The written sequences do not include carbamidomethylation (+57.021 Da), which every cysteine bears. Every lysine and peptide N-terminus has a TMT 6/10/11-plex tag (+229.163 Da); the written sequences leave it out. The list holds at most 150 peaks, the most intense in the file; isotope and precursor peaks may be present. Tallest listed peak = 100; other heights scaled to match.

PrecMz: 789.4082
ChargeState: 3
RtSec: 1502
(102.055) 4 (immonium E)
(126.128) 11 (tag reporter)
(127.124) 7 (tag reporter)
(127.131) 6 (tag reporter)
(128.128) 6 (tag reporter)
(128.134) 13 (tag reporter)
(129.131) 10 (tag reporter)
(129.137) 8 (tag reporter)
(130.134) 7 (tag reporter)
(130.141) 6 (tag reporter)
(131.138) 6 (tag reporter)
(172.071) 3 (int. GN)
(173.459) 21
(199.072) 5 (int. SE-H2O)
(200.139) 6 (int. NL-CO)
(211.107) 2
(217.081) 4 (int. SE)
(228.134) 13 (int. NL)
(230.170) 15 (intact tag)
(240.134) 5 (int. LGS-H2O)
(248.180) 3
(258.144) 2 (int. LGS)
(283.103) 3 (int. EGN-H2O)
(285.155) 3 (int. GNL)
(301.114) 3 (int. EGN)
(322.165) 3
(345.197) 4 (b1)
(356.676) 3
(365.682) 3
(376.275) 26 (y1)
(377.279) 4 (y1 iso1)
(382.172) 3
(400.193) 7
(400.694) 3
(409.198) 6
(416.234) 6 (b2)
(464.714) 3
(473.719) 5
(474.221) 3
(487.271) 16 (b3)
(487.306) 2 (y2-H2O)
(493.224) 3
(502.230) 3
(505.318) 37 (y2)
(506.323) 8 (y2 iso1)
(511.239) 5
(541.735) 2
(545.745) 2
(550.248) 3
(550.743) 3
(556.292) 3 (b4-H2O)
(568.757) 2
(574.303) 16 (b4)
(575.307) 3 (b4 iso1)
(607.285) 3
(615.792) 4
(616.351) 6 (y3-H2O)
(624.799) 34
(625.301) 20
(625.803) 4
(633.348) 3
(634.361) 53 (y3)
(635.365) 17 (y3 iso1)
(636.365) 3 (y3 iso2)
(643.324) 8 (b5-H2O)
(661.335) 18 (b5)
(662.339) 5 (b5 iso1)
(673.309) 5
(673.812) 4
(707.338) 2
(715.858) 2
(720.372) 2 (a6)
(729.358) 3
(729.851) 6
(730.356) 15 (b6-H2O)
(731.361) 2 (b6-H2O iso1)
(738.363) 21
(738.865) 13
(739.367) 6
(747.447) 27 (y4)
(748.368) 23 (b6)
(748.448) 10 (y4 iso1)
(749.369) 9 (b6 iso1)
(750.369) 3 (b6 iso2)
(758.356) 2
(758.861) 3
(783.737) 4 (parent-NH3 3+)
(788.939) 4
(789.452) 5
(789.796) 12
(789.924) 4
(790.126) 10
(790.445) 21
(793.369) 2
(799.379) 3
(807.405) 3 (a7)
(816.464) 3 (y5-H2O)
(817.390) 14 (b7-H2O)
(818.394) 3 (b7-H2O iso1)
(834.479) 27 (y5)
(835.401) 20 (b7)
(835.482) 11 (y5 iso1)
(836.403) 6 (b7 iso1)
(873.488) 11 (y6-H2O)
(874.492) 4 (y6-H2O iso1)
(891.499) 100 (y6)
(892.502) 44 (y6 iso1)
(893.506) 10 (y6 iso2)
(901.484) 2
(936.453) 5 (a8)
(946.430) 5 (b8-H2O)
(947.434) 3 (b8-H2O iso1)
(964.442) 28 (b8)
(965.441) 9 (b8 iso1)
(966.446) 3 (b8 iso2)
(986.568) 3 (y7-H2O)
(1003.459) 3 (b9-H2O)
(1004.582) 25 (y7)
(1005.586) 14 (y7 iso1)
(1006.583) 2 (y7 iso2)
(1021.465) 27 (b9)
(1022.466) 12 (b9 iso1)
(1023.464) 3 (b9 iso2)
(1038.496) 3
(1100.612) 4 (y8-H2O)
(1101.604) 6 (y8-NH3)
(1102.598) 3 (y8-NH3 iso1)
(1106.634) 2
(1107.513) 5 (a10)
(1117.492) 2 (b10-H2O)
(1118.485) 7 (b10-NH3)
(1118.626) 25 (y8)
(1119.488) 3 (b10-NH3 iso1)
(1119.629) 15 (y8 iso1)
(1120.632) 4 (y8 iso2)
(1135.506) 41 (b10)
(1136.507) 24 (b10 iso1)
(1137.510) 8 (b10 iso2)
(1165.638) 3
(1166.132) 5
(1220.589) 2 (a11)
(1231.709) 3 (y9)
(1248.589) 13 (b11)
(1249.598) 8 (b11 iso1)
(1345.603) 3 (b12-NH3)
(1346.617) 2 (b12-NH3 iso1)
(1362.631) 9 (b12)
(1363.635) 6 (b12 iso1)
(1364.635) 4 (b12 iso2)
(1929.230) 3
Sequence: DAASSSSEGNLNLGSLEEK 99%
Chemical formula: C92[13C]8H166N24[15N]2O39
Matched intensity: 78%
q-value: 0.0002
Source protein: A-kinase anchor protein 4 (AKAP4, Q5JQC9)
Protein positions: 59-77
Precursor neutral mass: 2365.203 Da
Order not fixed by the main ion series: none

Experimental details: Sample from Homo sapiens. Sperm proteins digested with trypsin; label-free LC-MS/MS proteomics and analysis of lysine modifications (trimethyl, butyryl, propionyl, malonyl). Conditions of this sample: material: sperm from semen; clinical group: normal. Proteins were proteolysed with trypsin. Instrument and fragmentation method: Orbitrap Fusion, HCD.